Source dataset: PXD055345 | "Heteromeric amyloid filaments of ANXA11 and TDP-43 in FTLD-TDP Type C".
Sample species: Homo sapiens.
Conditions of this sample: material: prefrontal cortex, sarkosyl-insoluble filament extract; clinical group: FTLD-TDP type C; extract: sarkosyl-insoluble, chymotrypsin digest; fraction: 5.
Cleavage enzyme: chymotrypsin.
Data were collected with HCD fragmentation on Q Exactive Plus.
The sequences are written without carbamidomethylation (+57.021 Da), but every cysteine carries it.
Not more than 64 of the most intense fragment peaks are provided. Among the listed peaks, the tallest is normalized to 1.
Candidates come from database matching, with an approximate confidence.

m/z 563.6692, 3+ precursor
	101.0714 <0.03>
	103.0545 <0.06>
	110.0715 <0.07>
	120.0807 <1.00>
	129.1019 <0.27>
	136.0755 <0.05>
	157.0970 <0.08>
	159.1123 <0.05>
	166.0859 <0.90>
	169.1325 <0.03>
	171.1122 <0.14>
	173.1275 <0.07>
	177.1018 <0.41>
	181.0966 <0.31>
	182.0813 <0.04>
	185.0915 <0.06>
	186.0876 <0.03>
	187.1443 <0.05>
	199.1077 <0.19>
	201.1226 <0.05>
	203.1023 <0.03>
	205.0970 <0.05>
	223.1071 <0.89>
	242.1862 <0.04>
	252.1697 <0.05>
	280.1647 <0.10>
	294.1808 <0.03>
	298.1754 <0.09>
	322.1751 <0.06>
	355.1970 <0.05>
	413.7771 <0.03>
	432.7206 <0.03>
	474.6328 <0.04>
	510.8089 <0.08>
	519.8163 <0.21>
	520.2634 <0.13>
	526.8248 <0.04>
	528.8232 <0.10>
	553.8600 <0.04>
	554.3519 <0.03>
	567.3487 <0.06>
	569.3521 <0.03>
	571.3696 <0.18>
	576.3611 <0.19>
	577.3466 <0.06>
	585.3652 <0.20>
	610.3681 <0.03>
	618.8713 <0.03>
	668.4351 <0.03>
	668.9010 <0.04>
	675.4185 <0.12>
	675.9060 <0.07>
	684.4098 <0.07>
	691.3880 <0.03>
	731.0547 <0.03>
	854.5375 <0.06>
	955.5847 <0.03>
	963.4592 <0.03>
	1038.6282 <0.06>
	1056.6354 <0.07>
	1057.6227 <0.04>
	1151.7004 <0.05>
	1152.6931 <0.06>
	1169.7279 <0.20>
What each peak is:
- y1 +F, 166.0859
- y2 +G, 223.1071
- y3 +V, 322.1751
- b2 +KL, 242.1862
- b6, 668.4351
- b8 +SV, 854.5375
- b9 +T, 955.5847
- b10 +T, 1056.6354
- b10(2+), 528.8232
- b11 +I, 1169.7279
- b11(2+), 585.3652
- b13(2+) +PT, 684.4098
- y2-18, 205.0970
- b10-18, 1038.6282
- b10-18(2+), 519.8163
- b11-18, 1151.7004
- b11-17, 1152.6931
- b11-18(2+), 576.3611
- b13-18(2+), 675.4185
- b13-17(2+), 675.9060
- VG-28 internal, 129.1019
- VG internal, 157.0970
- LG internal, 171.1122
- VT-28 internal, 173.1275
- PT-18 internal, 181.0966
- TT-18 internal, 185.0915
- GQ internal, 186.0876
- PT internal, 199.1077
- VT internal, 201.1226
- TT internal, 203.1023
- PTV-18 internal, 280.1647
- PTV internal, 298.1754
- PTVG internal, 355.1970
- immonium Q, 101.0714
- immonium F, 120.0807
Rank 1: KLKLGQSVTTIPTVGF (near certain)
Calculated mass: 1687.9873 Da
Share of listed intensity explained: 77%
Cleavages seen: 9 of 15
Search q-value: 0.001
From protein: ADP-ribosylation factor 6 (ARF6, P62330)
Taxon: Homo sapiens